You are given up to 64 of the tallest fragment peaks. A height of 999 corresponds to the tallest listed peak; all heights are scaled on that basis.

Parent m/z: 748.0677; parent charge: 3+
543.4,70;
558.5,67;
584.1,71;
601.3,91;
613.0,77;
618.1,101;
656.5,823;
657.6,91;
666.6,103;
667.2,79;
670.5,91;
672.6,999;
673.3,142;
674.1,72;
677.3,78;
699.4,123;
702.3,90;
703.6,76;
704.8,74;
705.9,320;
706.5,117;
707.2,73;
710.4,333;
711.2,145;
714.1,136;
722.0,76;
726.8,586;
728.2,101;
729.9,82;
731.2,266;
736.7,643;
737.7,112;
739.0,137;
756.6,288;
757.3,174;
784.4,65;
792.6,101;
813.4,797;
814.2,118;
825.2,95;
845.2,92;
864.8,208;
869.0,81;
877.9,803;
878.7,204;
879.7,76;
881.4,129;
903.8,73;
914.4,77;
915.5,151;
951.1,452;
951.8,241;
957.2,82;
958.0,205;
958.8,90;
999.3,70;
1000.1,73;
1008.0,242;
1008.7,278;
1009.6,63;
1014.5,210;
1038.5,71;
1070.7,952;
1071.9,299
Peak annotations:
mz,ion
543.4,y10²⁺
601.3,b5-NH3
618.1,b5
656.5,y12²⁺
672.6,y18³⁺
705.9,y13²⁺
710.4,y19³⁺
731.2,b6
756.6,y14²⁺
813.4,y15²⁺
877.9,y16²⁺
914.4,b8-NH3
915.5,y8
951.1,y17²⁺
1008.0,y18²⁺
Matches:
  INNM[Oxidation]EITVPEGITVLEAARR, probability 0.99
Modified residues: oxidation on M4 | Precursor mass error: +1.1 ppm | Backbone bonds with an ion: 10 of 19 | Protein: Ferredoxin (CPZ25_017175, A0A4V1GME3) | Species: Eubacterium maltosivorans | Stretches of unproven order: P9-E10, G11-I12, T13-R20

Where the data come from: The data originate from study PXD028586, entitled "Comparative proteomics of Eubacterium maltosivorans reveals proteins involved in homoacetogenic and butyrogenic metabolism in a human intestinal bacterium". The material is from Eubacterium maltosivorans. Conditions of this sample: material: cells; time: late exponential phase. Peptides were generated by digestion with trypsin. These are CID spectra acquired on LTQ Orbitrap. The fragment scans are low resolution (about ±0.5 m/z).